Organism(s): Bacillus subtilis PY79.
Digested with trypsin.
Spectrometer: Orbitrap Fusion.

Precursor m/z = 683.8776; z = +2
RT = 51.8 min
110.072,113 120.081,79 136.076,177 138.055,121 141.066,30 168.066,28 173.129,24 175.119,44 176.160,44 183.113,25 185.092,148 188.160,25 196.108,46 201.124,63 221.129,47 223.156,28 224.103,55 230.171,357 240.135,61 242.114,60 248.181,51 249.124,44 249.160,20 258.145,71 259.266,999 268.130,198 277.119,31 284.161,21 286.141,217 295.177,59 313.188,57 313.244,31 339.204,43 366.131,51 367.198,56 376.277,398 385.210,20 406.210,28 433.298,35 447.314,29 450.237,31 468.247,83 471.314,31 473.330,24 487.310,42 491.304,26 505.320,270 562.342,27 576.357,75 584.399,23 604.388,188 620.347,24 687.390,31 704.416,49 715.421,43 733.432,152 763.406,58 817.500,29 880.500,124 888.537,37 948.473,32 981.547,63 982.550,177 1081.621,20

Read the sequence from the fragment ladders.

Since the precursor at m/z 683.8776 has charge 2+, its neutral mass is 1365.741 Da.

y series from the C-terminal end, starting value H2O + H+ (19.018):
y1 376.277: +357.259 = K(+229.16)
y2 505.320: +129.043 = E
y3 576.357: +71.037 = A
y4 704.416: +128.059 = Q
y5 817.500: +113.084 = L/I
y6 888.537: +71.037 = A
What is left from the last y ion to MH+: 478.21 = residues left unassigned

The steps fix <gap 478.21>ALQAEK[TMT6plex], where a mass stands for residues that they leave open. L = Leu or Ile.

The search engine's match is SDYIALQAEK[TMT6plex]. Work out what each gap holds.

- SDYI: calculated 478.206, observed 478.21
Peptide mass: 1365.734 Da (calculated).

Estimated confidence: 0.99
Matched peaks:
376.277,y1
230.171,whole tag
505.320,y2
136.076,Y immonium
576.357,y3
313.188,int. ALQ
366.131,b3
704.416,y4
487.310,y2-H2O
888.537,y6
687.390,y4-NH3
817.500,y5